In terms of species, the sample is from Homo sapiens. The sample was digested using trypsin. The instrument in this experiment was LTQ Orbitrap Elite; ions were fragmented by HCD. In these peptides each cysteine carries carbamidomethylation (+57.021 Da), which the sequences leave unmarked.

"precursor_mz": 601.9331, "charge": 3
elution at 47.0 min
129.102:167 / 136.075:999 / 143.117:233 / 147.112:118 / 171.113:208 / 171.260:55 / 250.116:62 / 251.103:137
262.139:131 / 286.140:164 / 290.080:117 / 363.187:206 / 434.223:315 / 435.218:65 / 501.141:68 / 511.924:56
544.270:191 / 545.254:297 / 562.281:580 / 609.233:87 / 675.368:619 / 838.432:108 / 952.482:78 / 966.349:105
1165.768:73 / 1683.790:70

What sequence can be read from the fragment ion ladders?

Charge 3+ and m/z 601.9331 put the neutral mass of the precursor at 1802.777 Da.

y series, C-terminal end first, starting from the mass of water plus a proton (19.018):
y1 147.112: +128.094 = K
y2 262.139: +115.027 = D
y3 363.187: +101.048 = T
y4 434.223: +71.036 = A
y5 562.281: +128.058 = Q
y6 675.368: +113.087 = L/I
y7 838.432: +163.064 = Y
y8 952.482: +114.050 = N
The last y ion falls 851.30 short of MH+, which corresponds to a gap (residues unknown)

Here is the b series, read from the N-terminus and starting from a proton (1.007):
b2 171.113: +170.106 = maybe A + V, or G + L/I; order not shown
b3 286.140: +115.027 = D
b5 609.233: +323.093 = maybe C(+57.02) + Y; order not shown
b(n) 966.349: +357.116 = a gap (residues unknown)

Joining the ladders at b 609.233 and y 952.482: 243.08 = maybe D + Q, or E + N; order not shown

Putting the steps together: [gap 170.106]D[gap 323.093][gap 243.08]NYLQATDK. This is not a full sequence. I and L are not distinguished.

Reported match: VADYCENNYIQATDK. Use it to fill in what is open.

170.106: VA, 170.106 by calculation
323.093: YC(cam), 323.094 by calculation
243.08: EN, 243.086 by calculation
Peptide mass: 1802.778 Da (calculated).

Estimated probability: 99%
Matched peaks: 136.08 [Imm-Y], 675.37 [y6], 562.28 [y5], 434.22 [y4], 545.25 [y5-NH3], 143.12 [a2], 171.11 [b2], 363.19 [y3], 544.27 [y5-H2O], 129.10 [y1-H2O], 286.14 [b3], 262.14 [y2], 147.11 [y1], 290.08 [CE internal], 838.43 [y7], 966.35 [b8], 609.23 [b5], 952.48 [y8]